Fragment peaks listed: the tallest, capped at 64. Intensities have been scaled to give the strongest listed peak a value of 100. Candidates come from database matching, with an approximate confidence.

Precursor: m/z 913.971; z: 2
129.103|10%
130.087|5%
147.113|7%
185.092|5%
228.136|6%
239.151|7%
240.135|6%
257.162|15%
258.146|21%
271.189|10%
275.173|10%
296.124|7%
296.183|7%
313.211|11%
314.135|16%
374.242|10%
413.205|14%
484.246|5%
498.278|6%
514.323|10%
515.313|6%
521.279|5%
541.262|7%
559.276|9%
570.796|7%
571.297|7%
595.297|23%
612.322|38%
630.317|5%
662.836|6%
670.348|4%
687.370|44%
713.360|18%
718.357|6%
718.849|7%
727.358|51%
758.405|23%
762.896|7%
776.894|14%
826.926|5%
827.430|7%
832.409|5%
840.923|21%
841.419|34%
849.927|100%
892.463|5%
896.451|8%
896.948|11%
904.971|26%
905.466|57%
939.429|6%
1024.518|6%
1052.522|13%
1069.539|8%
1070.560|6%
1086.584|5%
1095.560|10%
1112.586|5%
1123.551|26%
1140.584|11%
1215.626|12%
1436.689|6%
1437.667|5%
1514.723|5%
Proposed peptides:
1) RRPSDENTIAPSEVQK, probability 99%
Molecular formula: C75H127N25O28; Intensity explained: 72%; From protein: Liprin-beta-1 (PPFIBP1, Q86W92); Stretches of unproven order: P3-D5, N7-I9, P11-S12
Labelled peaks: precursor-NH3++ at 905.466, b13++ at 727.358, y6+ at 687.370, b5+ at 612.322, b15++ isotope at 841.419, precursor-H2O++ at 904.971, b10-NH3+ at 1123.551, y7+ at 758.405, b5-NH3+ at 595.297, y2-NH3+ at 258.146, b15++ at 840.923, int PSE at 314.135, y2-H2O+ at 257.162, b14++ at 776.894, int PSEV at 413.205, b9-NH3+ at 1052.522, y11+ at 1215.626, b2+ at 313.211, b10+ at 1140.584, y1-H2O+ at 129.103, y3+ at 374.242, y2+ at 275.173, b9+ at 1069.539, int PSE-H2O at 296.124, b2-NH3+ at 296.183, b10++ isotope at 571.297, int PSEVQ at 541.262, b10++ at 570.796, b13-NH3++ at 718.849, y15-H2O++ isotope at 827.430, y1+ at 147.113, b13-NH3+ at 1436.689, int VQ at 228.136, b13-H2O++ at 718.357, b12++ at 662.836, b8-NH3+ at 939.429, y15-H2O++ at 826.926, b15-NH3++ at 832.409, y1-NH3+ at 130.087, int PS at 185.092, a10+ at 1112.586, y10+ at 1086.584, y6-NH3+ at 670.348

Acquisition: In terms of species, the sample is from Homo sapiens. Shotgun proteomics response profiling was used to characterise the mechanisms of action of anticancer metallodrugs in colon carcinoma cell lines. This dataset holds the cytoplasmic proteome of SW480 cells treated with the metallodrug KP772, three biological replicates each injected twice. Sample details: strain: SW480; material: cells; extract: cytoplasmic fraction; treatment: KP772; method: shotgun LC-MS/MS, Q Exactive. The digest was prepared with trypsin. Ion dissociation was performed by HCD.